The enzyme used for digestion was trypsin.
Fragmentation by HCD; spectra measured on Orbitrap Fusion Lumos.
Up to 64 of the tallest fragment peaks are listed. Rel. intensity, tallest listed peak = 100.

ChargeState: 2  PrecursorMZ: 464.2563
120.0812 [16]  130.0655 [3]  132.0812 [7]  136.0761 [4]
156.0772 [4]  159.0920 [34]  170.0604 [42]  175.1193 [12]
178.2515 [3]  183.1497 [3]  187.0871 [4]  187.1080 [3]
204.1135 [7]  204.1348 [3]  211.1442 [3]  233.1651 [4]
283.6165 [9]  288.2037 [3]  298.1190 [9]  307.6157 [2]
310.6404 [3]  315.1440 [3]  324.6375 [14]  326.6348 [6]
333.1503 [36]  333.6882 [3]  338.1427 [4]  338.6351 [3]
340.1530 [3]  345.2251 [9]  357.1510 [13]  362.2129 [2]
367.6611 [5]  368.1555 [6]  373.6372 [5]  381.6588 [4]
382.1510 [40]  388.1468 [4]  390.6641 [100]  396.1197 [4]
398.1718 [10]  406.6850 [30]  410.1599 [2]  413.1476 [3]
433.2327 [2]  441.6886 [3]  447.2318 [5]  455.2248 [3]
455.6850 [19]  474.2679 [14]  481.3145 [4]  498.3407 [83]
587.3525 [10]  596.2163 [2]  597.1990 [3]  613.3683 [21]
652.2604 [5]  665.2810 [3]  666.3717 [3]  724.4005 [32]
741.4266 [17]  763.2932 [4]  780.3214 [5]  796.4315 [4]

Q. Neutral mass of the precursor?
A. In daltons, 926.498, from (m/z − 1.00728) × 2.

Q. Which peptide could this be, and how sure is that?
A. WQDPLLR [high, 99%]

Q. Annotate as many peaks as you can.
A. y1+ 175.1193, y2+ 288.2037, y4+ 498.3407, y5+ 613.3683, y6+ 741.4266, b2+ 315.1440, y4-NH3+ 481.3145, y6-NH3+ 724.4005, y6-H2O++ 362.2129, b2-NH3+ 298.1190, b3-NH3+ 413.1476, immonium W 159.0920

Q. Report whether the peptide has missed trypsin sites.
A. None were missed.

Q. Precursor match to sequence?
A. theoretical_mz=464.2560; error=+0.7 ppm.